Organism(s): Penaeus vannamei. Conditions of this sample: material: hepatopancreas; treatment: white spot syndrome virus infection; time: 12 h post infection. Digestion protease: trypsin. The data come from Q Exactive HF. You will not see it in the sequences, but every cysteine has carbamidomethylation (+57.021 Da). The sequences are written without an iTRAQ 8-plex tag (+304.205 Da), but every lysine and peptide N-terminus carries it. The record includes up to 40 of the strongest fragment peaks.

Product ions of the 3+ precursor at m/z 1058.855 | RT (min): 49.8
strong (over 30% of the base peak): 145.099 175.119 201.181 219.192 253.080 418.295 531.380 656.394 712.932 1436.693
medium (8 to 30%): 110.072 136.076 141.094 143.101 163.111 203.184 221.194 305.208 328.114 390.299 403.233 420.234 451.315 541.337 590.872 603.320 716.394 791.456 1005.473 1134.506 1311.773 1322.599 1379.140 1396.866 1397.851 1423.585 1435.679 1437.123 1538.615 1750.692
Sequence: ILPARPEVMIPDDCEECELAEIDR
Est. probability: 99%
Theoretical neutral mass: 3173.5350 Da | Matched intensity: 58% | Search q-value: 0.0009 | Protein: Heat shock protein 40 (C7M84_005222, A0A3G2YPU5) | Protein positions: 343-366
Assignments: 175.12: y1, 328.11: int PDD, 390.30: a1, 403.23: y3, 418.30: b1, 531.38: b2, 541.34: b7++, 590.87: b8++, 603.32: y5, 656.39: b9++, 712.93: b10++, 716.39: y6, 1005.47: y8, 1134.51: y9, 1311.77: b9, 1322.60: y22++, 1379.14: y23++, 1423.59: y11, 1538.62: y12, 1750.69: y14